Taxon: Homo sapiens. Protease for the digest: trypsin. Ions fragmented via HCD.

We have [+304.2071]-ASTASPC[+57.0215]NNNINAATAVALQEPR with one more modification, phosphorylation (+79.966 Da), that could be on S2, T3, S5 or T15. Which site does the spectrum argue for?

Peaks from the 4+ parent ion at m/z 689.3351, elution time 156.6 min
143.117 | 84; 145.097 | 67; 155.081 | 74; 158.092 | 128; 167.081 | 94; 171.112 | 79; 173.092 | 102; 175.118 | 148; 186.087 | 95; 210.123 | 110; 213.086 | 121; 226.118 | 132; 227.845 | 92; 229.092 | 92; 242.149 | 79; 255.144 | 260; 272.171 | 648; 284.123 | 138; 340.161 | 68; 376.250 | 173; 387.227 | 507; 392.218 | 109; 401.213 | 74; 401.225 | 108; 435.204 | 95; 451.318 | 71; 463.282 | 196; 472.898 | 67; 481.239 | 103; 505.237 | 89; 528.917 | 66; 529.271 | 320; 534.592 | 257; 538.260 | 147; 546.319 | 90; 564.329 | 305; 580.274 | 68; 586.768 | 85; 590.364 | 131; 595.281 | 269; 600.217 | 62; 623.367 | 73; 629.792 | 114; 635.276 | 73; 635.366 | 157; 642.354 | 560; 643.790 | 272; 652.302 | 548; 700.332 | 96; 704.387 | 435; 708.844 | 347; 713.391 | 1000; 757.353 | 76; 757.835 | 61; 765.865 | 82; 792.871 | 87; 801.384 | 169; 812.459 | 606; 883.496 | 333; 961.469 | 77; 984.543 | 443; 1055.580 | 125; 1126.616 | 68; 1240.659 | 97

S5 fits b3 at 564.329 and b4 at 635.366; the alternative, T3, fails to. There is a fit between b2 at 463.282, b3 at 564.329 and b4 at 635.366 and S5, and none between b2 at 463.282, b3 at 564.329 and b4 at 635.366 and S2. Checked against y9 at 984.543, y10 at 1055.580 and y12 at 1240.659: S5 fits, no fit for T15. The site turns out to be S5: [+304.2071]-ASTAS[+79.9663]PC[+57.0215]NNNINAATAVALQEPR.

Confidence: almost certain, 99%
Annotation: internal AV-CO (143.117); internal TA-CO (145.097); internal TA-H2O (155.081); y1-NH3 (158.092); internal AV (171.112); internal TA (173.092); y1 (175.118); internal NA (186.087); internal NN (229.092); internal LQ (242.149); y2-NH3 (255.144); y2 (272.171); b1 (376.250); y3 (401.213); b2 (463.282); y4 (529.271); b3-H2O (546.319); b3 (564.329); internal PC[+57.0215]NNN (600.217); b4 (635.366); y5 (642.354); b5-H3PO4 (704.387); y6 (713.391); y7 (812.459); y8 (883.496); b7-H3PO4 (961.469); y9 (984.543); y10 (1055.580); y11 (1126.616); y12 (1240.659)